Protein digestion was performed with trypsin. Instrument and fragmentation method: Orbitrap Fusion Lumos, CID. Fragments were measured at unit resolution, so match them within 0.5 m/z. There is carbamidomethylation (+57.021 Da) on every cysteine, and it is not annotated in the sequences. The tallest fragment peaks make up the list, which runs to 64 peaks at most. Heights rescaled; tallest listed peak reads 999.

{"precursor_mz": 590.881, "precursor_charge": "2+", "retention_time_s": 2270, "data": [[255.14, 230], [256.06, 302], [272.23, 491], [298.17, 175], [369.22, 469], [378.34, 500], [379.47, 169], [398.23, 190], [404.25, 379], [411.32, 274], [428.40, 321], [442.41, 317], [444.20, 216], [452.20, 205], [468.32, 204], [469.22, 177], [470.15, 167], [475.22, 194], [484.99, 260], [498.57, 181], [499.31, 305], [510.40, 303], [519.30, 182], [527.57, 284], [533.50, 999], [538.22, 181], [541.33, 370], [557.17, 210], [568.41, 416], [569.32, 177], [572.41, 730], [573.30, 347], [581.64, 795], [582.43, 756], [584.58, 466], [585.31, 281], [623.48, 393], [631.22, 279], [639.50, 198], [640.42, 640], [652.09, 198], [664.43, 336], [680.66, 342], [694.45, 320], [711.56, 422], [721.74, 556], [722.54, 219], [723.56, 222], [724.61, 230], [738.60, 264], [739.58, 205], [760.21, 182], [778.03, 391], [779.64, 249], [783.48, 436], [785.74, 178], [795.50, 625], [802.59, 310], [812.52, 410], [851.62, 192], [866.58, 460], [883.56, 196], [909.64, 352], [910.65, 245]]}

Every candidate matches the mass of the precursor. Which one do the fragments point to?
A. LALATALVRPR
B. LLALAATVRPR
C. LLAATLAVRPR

A, that is, LALATALVRPR.

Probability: 99%
Fragment annotation: 255.14 -> y2-NH3, 272.23 -> y2, 298.17 -> b3, 369.22 -> b4, 411.32 -> y3-NH3, 428.40 -> y3, 442.41 -> y8++, 541.33 -> b6, 581.64 -> parent-H2O++, 640.42 -> y5, 711.56 -> y6, 812.52 -> y7, 883.56 -> y8, 909.64 -> b9, 910.65 -> b9 isotope